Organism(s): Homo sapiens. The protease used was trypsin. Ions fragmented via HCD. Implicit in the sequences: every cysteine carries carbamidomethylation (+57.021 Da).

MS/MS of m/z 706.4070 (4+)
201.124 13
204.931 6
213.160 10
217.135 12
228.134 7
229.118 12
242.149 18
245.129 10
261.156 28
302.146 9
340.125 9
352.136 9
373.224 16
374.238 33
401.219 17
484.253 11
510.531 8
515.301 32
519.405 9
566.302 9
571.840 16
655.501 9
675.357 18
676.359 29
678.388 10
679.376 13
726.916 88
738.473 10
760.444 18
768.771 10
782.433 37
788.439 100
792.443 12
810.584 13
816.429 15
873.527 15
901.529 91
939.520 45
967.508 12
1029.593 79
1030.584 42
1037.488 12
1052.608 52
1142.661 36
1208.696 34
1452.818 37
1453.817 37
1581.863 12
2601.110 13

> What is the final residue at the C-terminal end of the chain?
That is lysine (K).

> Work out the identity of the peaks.
  261.156 y2 +NK
  374.238 y3 +L
  939.520 y8
  1052.608 y9 +I
  1208.696 y11 +GV
  678.388 y12^2 +F
  1452.818 y13 +P
  726.916 y13^2
  1581.863 y14 +E
  228.134 b2 +NL
  675.357 b5 +RYQ
  788.439 b6 +L
  901.529 b7 +L
  1029.593 b8 +Q
  515.301 b8^2
  1142.661 b9 +L
  571.840 b9^2
  782.433 y14-H2O^2
  760.444 a6
  873.527 a7
  201.124 internal IS
  213.160 internal LV
  217.135 internal PF-CO
  229.118 internal VE
  242.149 internal QL
  245.129 internal PF
  340.125 internal SN[+0.9840]H
  401.219 internal PFGV
  1453.817 y13 iso1

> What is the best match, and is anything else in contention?
NLRYQLLQLVEPFGVISN[+0.9840]HLILNK
Confidence: secure